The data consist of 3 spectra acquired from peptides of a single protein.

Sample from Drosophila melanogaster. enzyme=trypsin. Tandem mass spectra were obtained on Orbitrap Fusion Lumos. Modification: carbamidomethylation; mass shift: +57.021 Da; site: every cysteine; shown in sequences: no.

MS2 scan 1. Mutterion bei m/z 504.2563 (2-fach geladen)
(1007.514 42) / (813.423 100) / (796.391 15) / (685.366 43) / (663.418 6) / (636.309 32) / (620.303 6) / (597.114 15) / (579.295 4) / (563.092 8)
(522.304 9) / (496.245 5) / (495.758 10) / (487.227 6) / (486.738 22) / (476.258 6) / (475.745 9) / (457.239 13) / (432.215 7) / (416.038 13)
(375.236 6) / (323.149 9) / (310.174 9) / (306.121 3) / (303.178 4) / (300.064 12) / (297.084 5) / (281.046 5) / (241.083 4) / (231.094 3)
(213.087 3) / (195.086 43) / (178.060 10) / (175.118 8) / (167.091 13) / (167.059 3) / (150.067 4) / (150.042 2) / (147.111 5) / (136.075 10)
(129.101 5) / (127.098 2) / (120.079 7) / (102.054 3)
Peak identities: 120.079 (imm F) | 136.075 (imm Y) | 167.091 (a2) | 175.118 (y1) | 195.086 (b2) | 306.121 (b3-NH3) | 323.149 (b3) | 375.236 (y3) | 475.745 (y7++) | 522.304 (y4) | 685.366 (y5) | 796.391 (y6-NH3) | 813.423 (y6)
Best match: GHQYFSLR [99%]

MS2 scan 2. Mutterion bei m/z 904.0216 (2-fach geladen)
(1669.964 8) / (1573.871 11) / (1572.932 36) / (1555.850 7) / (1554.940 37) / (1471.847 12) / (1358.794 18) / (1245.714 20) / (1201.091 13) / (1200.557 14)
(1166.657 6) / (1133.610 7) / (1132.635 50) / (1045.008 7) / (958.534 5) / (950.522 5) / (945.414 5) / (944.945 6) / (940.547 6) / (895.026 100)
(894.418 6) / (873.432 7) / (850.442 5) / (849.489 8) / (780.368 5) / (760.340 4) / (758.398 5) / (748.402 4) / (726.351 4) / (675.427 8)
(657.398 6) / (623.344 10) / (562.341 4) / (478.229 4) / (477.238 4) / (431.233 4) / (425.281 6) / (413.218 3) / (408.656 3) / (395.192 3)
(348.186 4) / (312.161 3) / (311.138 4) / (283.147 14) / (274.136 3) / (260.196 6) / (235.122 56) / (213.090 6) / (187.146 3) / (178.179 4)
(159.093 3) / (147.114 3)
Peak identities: 147.114 (y1) | 235.122 (b2) | 260.196 (y2) | 425.281 (int PTII) | 431.233 (b4-H2O) | 477.238 (int IFTD) | 562.341 (b5) | 623.344 (y5) | 657.398 (b6-H2O) | 675.427 (b6) | 895.026 (prec-H2O++) | 940.547 (b9-H2O) | 958.534 (b9) | 1132.635 (y10) | 1245.714 (y11) | 1358.794 (y12) | 1554.940 (y14-H2O) | 1572.932 (y14) | 1669.964 (y15)
Best match: HPTIILPADIIFTDLK [99%]

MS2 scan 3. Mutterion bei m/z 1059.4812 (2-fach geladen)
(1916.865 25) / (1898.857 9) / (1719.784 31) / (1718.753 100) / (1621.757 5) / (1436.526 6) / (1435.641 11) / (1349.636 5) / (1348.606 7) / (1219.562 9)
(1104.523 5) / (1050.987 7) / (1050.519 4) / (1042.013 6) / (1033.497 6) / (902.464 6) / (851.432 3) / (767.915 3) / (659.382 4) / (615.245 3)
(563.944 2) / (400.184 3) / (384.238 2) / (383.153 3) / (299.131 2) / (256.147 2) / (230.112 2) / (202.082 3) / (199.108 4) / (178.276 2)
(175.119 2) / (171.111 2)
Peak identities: 171.111 (int PT-CO) | 175.119 (y1) | 199.108 (int PT) | 202.082 (b2) | 299.131 (b3) | 383.153 (b4-NH3) | 400.184 (b4) | 659.382 (y6) | 902.464 (y8) | 1033.497 (y9) | 1050.987 (prec-NH3++) | 1104.523 (y10) | 1219.562 (y11) | 1348.606 (y12) | 1435.641 (y13) | 1621.757 (y14) | 1718.753 (y15) | 1898.857 (y17-H2O) | 1916.865 (y17)
Best match: SNPTPWSEDAMNEALNSVR [99%]

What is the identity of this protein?
Pipsqueak, isoform O (psq, A0A6M3Q7H0).

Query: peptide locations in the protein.
GHQYFSLR (6-13), HPTIILPADIIFTDLK (71-86), SNPTPWSEDAMNEALNSVR (867-885).

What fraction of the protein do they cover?
They cover 43 of 1170 residues (4%).